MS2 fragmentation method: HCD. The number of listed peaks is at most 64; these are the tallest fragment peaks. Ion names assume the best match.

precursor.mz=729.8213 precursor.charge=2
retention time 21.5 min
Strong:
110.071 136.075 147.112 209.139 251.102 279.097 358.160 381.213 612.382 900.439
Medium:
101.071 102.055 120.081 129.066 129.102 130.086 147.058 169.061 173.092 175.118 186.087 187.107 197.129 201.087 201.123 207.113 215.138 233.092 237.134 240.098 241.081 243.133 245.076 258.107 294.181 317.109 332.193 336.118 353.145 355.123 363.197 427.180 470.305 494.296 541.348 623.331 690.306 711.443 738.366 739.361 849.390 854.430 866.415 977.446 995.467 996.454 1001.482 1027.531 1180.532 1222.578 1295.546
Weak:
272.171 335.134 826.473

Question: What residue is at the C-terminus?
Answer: Residue: lysine (K).

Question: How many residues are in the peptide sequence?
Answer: 12 residues in total.

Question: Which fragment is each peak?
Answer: y(1) (147.11); y(2) (294.18); y(3) (381.21); y(4) (494.30); y(6) (738.37); y(7) (866.42); y(8) (995.47); b(2) (279.10); b(3) (336.12); y(1)-18 (129.10); y(1)-17 (130.09); y(7)-17 (849.39); a(2) (251.10); internal GQ (186.09); internal LS (201.12); internal EL-28 (215.14); internal QE-18 (240.10); internal EL (243.13); internal DE (245.08); internal QE (258.11); internal DEL (358.16); immonium Q (101.07); immonium E (102.06); immonium F (120.08); immonium Y (136.08)

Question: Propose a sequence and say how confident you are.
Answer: YDGQEQDELSFK - 99%

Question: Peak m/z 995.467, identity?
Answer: mz=995.467; ion=y(8); description=the last 8 residues (EQDELSFK), charge 1+

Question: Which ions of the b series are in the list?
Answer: b2 and b3.

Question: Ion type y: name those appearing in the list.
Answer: y1, y2, y3, y4, y6, y7 and y8.

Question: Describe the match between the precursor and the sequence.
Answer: The expected m/z is 729.8228, making the error -2.1 ppm.